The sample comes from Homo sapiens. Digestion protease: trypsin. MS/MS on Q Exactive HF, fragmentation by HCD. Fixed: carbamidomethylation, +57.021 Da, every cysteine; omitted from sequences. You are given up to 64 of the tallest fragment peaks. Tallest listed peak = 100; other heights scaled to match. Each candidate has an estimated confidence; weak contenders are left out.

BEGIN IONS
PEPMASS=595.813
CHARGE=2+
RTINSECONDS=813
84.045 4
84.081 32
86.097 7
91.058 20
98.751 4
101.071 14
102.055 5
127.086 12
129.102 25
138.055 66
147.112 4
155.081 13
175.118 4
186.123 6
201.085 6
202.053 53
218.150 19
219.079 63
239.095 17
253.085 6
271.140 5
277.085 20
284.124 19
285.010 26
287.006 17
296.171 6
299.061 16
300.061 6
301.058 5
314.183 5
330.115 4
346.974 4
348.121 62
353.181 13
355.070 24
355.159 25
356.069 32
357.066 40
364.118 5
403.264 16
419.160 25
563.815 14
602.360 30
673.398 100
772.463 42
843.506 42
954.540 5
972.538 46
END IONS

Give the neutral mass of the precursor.
The calculation (m/z − 1.00728) × 2 returns 1189.611 Da.

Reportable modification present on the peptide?
Yes. Reportable: oxidation on M2.

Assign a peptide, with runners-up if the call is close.
- AM[Oxidation]EAVAAQGKAK 0.99

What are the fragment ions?
* 147.112 = y1
* 218.150 = y2
* 403.264 = y4
* 602.360 = y6
* 673.398 = y7
* 772.463 = y8
* 843.506 = y9
* 972.538 = y10
* 219.079 = b2
* 348.121 = b3
* 419.160 = b4
* 129.102 = y1-H2O
* 954.540 = y10-H2O
* 155.081 = b2-CH4SO
* 284.124 = b3-CH4SO
* 330.115 = b3-H2O
* 355.159 = b4-CH4SO
* 563.815 = parent-CH4SO++
* 186.123 = internal GK
* 201.085 = internal EA
* 271.140 = internal AAQ
* 277.085 = internal M[Oxidation]E
* 314.183 = internal QGK
* 84.045 = imm. E-H2O
* 84.081 = imm. K-NH3
* 101.071 = imm. Q
* 102.055 = imm. E